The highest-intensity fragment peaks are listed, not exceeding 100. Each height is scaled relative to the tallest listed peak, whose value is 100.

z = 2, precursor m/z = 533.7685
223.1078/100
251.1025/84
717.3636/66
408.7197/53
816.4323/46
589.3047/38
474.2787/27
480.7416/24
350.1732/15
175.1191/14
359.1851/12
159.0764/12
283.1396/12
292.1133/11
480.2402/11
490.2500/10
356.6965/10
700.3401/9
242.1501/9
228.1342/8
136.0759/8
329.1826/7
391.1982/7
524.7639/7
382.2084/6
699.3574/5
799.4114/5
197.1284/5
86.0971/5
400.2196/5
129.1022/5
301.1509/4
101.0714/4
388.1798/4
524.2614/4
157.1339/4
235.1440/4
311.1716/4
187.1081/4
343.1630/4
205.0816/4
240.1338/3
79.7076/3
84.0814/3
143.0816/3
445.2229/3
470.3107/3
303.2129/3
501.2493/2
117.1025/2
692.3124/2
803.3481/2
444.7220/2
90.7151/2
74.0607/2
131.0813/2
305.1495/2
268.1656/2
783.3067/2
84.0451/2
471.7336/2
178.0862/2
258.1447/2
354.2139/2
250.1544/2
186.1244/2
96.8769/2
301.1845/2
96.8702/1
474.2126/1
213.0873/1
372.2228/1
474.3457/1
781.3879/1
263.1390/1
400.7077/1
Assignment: SYVQDGNKR 0.99
Chemical formula: C44H71N15O16
Calculated monoisotopic mass: 1065.5203 Da
Mass error: +2.0 ppm
Cleavages seen: 7 of 8
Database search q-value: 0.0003
Observed mass: 1065.522 Da
Order taken from the database: G6-N7
Annotation: 84.05 imm Q-NH3, 84.08 imm K-NH3, 101.07 imm Q, 136.08 imm Y, 175.12 y1, 223.11 a2, 228.13 internal VQ, 235.14 internal YV-CO, 251.10 b2, 263.14 internal YV, 303.21 y2, 343.16 internal VQD, 350.17 b3, 359.19 y6(2+), 391.20 internal YVQ, 408.72 y7(2+), 474.28 y4, 490.25 y8(2+), 524.76 precursor-H2O(2+), 589.30 y5, 699.36 y6-H2O, 700.34 y6-NH3, 717.36 y6, 799.41 y7-NH3, 816.43 y7

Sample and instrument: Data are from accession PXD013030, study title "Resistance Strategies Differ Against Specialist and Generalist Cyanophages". Digestion enzyme: trypsin. Fragmentation was carried out by HCD, with Q Exactive as the instrument.